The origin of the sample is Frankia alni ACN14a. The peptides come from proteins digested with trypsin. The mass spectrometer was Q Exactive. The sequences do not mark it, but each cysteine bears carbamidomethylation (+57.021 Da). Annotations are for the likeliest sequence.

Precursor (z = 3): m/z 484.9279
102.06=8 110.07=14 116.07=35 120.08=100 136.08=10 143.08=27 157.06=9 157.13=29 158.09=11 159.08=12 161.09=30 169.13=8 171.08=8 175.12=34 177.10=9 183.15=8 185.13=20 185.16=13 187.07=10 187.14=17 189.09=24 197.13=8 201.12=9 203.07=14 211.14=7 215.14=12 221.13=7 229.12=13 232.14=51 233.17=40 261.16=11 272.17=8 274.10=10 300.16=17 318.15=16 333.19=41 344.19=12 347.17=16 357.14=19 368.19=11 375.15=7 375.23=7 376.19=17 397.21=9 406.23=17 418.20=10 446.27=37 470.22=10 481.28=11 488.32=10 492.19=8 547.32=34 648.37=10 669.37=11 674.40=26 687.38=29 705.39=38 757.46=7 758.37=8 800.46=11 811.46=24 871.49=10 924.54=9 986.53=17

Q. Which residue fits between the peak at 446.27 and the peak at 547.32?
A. The two peaks differ by 101.05; this matches threonine (T), residue mass 101.05.

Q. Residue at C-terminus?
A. Arginine (R)

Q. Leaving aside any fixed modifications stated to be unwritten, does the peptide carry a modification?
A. No, none.

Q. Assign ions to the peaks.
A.
175.12	y(1)+ +R
232.14	y(2)+ +G
333.19	y(3)+ +T
446.27	y(4)+ +L
547.32	y(5)+ +T
648.37	y(6)+ +T
705.39	y(7)+ +G
189.09	b(2)+ +ST
158.09	y(1)-NH3+
687.38	y(7)-H2O+
344.19	y(7)-H2O++
800.46	y(8)-H2O+
986.53	y(10)-H2O+
171.08	b(2)-H2O+
318.15	b(3)-H2O+
161.09	a(2)+
157.13	AL-CO internal
159.08	GT internal
185.13	AL internal
187.07	DA internal
187.14	TL-CO internal
197.13	TL-H2O internal
201.12	ID-CO internal
215.14	TL internal
229.12	ID internal
233.17	FI-CO internal
261.16	FI internal
300.16	IDA internal
376.19	FID internal
120.08	Imm-F

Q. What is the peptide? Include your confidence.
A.
  STFIDALGTTLTGR 0.99

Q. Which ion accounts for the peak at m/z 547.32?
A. Ion: y(5)+. m/z: 547.32. Corresponds to the last 5 residues (TLTGR), charge 1+.

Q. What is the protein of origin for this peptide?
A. ATPase/kinase associated with arginine transport (argK, Q0RFZ9), residues 68 to 81.

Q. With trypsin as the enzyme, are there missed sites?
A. It has none.

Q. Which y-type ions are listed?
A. y1, y2, y3, y4, y5, y6 and y7.